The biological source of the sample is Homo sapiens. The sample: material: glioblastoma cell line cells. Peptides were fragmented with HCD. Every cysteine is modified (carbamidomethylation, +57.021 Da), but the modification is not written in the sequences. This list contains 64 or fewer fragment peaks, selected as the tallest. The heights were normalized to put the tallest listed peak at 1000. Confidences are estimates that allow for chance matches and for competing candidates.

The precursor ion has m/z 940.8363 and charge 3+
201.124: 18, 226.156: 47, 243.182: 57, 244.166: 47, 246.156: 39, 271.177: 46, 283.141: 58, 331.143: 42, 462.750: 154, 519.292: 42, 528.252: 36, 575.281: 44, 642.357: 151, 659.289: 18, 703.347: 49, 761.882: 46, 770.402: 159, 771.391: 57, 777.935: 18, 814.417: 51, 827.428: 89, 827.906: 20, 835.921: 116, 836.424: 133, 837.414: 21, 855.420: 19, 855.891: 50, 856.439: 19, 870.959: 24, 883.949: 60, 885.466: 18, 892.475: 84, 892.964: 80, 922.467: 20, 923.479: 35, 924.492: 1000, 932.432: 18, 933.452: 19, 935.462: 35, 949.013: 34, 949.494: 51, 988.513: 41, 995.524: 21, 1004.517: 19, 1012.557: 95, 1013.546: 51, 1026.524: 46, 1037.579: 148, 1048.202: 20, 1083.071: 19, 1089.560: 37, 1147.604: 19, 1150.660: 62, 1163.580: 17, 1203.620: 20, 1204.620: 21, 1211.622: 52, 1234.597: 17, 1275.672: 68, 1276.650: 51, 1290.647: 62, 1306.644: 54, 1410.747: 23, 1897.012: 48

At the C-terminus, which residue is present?
Arginine, written R.

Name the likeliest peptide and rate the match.
[Carbamyl]-KVQQELSRPGMLEMLLPGQPEAVAR [99%]

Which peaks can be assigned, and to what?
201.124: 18 int(LS), 226.156: 47 ?, 243.182: 57 a2, 244.166: 47 ?, 246.156: 39 y2, 271.177: 46 b2, 283.141: 58 int(PGQ), 331.143: 42 ?, 462.750: 154 y9^2+, 519.292: 42 y10^2+, 528.252: 36 int(PGMLE), 575.281: 44 ?, 642.357: 151 y6, 659.289: 18 int(PGMLEM), 703.347: 49 ?, 761.882: 46 b13-17^2+, 770.402: 159 y7, 771.391: 57 ?, 777.935: 18 ?, 814.417: 51 ?, 827.428: 89 y8, 827.906: 20 ?, 835.921: 116 b14^2+, 836.424: 133 b14^2+ iso1, 837.414: 21 ?, 855.420: 19 ?, 855.891: 50 ?, 856.439: 19 b7, 870.959: 24 ?, 883.949: 60 b15-17^2+, 885.466: 18 ?, 892.475: 84 b15^2+, 892.964: 80 ?, 922.467: 20 ?, 923.479: 35 ?, 924.492: 1000 y9, 932.432: 18 ?, 933.452: 19 ?, 935.462: 35 ?, 949.013: 34 b16^2+, 949.494: 51 ?, 988.513: 41 b17-18^2+, 995.524: 21 b8-17, 1004.517: 19 ?, 1012.557: 95 b8, 1013.546: 51 ?, 1026.524: 46 y19^2+, 1037.579: 148 y10, 1048.202: 20 ?, 1083.071: 19 y20^2+, 1089.560: 37 ?, 1147.604: 19 y21^2+, 1150.660: 62 y11, 1163.580: 17 ?, 1203.620: 20 ?, 1204.620: 21 ?, 1211.622: 52 y22^2+, 1234.597: 17 ?, 1275.672: 68 y23^2+, 1276.650: 51 ?, 1290.647: 62 ?, 1306.644: 54 ?, 1410.747: 23 b12, 1897.012: 48 b16

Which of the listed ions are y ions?
y2, y6, y7, y8, y9, y10, y11, y19, y20, y21, y22 and y23.

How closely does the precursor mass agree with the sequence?
Theoretical m/z 940.8335; mass error +3.0 ppm.

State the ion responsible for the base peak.
m/z 924.492 corresponds to y9, i.e. the last 9 residues (PGQPEAVAR), charge 1+.

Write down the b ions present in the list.
b2, b7, b8, b12, b14, b15 and b16.